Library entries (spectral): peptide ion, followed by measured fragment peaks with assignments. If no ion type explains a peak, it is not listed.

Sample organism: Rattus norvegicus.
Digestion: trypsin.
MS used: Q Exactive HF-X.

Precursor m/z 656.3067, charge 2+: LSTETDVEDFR
201.120  0.14 = b2
217.080  0.03 = int(TD)
229.120  0.02 = int(VE)
284.160  0.15 = b3-H2O
300.120  0.06 = int(STE-H2O)
305.160  0.04 = y2-NH3
316.150  0.02 = int(TDV)
318.130  0.02 = int(STE)
322.190  1.00 = y2
413.210  0.02 = b4-H2O
420.190  0.02 = y3-NH3
431.210  0.01 = b4
437.220  0.15 = y3
447.170  0.02 = int(TETD)
547.240  0.09 = y9-H2O++
548.250  0.04 = y4-H2O
549.240  0.01 = y4-NH3
566.260  0.22 = y4
590.760  0.01 = y10-H2O++
647.290  0.01 = b6
648.300  0.02 = y5-NH3
665.320  0.40 = y5
763.320  0.02 = y6-NH3
780.350  0.27 = y6
863.380  0.03 = y7-H2O
881.400  0.61 = y7
992.440  0.09 = y8-H2O
993.420  0.02 = y8-NH3
1010.440  0.24 = y8
1093.480  0.02 = y9-H2O
1094.470  0.02 = y9-NH3
1111.490  0.26 = y9
1180.520  0.05 = y10-H2O
1181.500  0.02 = y10-NH3
1198.520  0.20 = y10
P(correct): 0.99

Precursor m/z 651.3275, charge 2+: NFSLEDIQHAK
201.120  0.27 = y2-NH3
218.150  0.10 = y2
229.120  0.09 = int(DI)
234.120  1.00 = a2
245.090  0.15 = b2-NH3
262.120  0.45 = b2
331.140  0.31 = b3-H2O
332.130  0.05 = b3-NH3
337.200  0.05 = y3-H2O
349.150  0.10 = b3
355.210  0.41 = y3
465.260  0.07 = y4-H2O
466.240  0.12 = y4-NH3
483.270  0.10 = y4
520.780  0.05 = y9++
596.350  0.19 = y5
711.380  0.23 = y6
822.410  0.09 = y7-H2O
823.410  0.16 = y7-NH3
840.420  0.35 = y7
953.500  0.27 = y8
1022.530  0.05 = y9-H2O
1040.540  0.58 = y9
P(correct): 0.99

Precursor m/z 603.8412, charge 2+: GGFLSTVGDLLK
205.100  0.02 = int(GF)
229.120  0.02 = int(DL)
234.120  0.07 = a3
244.110  0.01 = b3-H2O
260.200  0.15 = y2
261.160  0.04 = int(FL)
262.120  0.85 = b3
286.140  0.13 = int(GDL)
347.210  0.12 = a4
373.170  0.04 = int(TVGD)
373.280  0.18 = y3
375.200  0.07 = b4
385.210  0.05 = int(VGDL)
434.240  0.03 = a5
444.230  0.02 = b5-H2O
462.240  0.02 = b5
470.300  0.03 = y4-H2O
488.310  0.08 = y4
545.330  0.36 = y5
595.330  0.01 = p-NH3++
644.400  0.24 = y6
727.440  0.02 = y7-H2O
745.450  0.35 = y7
814.470  0.06 = y8-H2O
832.480  1.00 = y8
927.550  0.03 = y9-H2O
945.560  0.23 = y9
P(correct): 0.99

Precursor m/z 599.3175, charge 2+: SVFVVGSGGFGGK
244.130  0.02 = y3-NH3
261.160  0.30 = y3
262.120  0.02 = int(GGF)
316.170  0.07 = b3-H2O
334.180  0.73 = b3
374.200  0.02 = y9-H2O++
383.200  0.03 = y9++
391.200  0.02 = y4-NH3
405.250  0.09 = a4
408.230  0.15 = y4
415.240  0.05 = b4-H2O
433.240  0.15 = b4
465.240  0.11 = y5
505.250  0.04 = y6-NH3
522.270  0.22 = y6
591.290  0.04 = y7-H2O
609.300  0.21 = y7
648.300  0.07 = y8-H2O
666.320  1.00 = y8
747.370  0.07 = y9-H2O
765.390  0.95 = y9
846.450  0.02 = y10-H2O
847.430  0.02 = y10-NH3
864.460  0.25 = y10
1011.530  0.17 = y11
P(correct): 0.99

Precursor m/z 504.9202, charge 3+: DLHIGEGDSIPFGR
201.120  0.03 = a2
215.110  0.03 = y2-NH3
232.140  0.06 = y2
238.630  0.23 = y4++
251.150  0.04 = int(LH)
324.160  0.05 = b6-H2O++
348.170  0.05 = b3-H2O
362.180  0.04 = y3-NH3
366.180  0.35 = b3
379.210  0.21 = y3
396.210  0.02 = y7++
453.700  0.02 = b9-H2O++
458.250  0.04 = y4-H2O
459.240  0.06 = y4-NH3
476.260  1.00 = y4
479.260  0.12 = b4
536.280  0.04 = b5
665.320  0.07 = b6
676.370  0.02 = y6
722.340  0.04 = b7
837.370  0.09 = b8
906.400  0.11 = b9-H2O
924.400  0.14 = b9
P(correct): 0.99

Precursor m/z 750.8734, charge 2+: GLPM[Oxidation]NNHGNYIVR
257.160  0.05 = y2-NH3
274.190  0.07 = y2
359.140  0.06 = int(PM[Oxidation]N)
387.270  0.07 = y3
429.730  0.05 = y7++
478.240  0.03 = y8-NH3++
535.260  0.05 = y9-NH3++
543.770  0.10 = y9++
550.340  0.05 = y4
608.780  0.03 = y10-NH3++
610.240  0.05 = int(PM[Oxidation]NNH)
617.300  0.13 = y10++
633.820  1.00 = y11-CH4SO++
657.310  0.25 = y11-NH3++
664.380  0.08 = y5
665.820  0.87 = y11++
718.880  0.11 = p-CH4SO++
721.400  0.33 = y6
780.360  0.03 = b7
858.460  0.28 = y7
955.490  0.03 = y8-NH3
972.510  0.13 = y8
1069.530  0.04 = y9-NH3
1086.550  0.22 = y9
1169.580  0.08 = y10-CH4SO
1266.640  0.08 = y11-CH4SO
P(correct): 0.98